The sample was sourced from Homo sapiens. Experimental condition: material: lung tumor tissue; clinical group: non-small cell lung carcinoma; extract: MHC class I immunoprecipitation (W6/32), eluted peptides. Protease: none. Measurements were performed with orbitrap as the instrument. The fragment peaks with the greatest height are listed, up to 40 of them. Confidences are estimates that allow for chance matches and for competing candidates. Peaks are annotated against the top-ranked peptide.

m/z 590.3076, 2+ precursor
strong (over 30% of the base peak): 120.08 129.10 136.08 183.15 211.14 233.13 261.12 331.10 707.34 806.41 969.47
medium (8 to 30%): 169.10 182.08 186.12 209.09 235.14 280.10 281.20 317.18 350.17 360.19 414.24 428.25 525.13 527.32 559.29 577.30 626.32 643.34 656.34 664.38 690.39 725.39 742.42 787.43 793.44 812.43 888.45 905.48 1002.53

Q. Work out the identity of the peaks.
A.
- y2+, 280.10
- y6+, 707.34
- y7+, 806.41
- y8+, 969.47
- b2+, 211.14
- b7+, 787.43
- y6-CH4SO+, 643.34
- y7-CH4SO+, 742.42
- y8-CH4SO+, 905.48
- y9-CH4SO+, 1002.53
- a2+, 183.15
- int. PYV, 360.19
- int. VGKE, 414.24
- int. GKEL, 428.25
- imm. Y, 136.08

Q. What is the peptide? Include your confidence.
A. {"LPYVGKELNM(+15.99)": "99%"}

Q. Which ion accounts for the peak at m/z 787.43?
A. The ion b7+ gives the peak at m/z 787.43; it corresponds to the first 7 residues (LPYVGKE), charge 1+.

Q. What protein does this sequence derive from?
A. Serpin B6 (SERPINB6, P35237), residues 221 to 230.

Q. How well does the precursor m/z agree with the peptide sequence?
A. Calculation gives m/z 590.3075, hence an error of +0.1 ppm.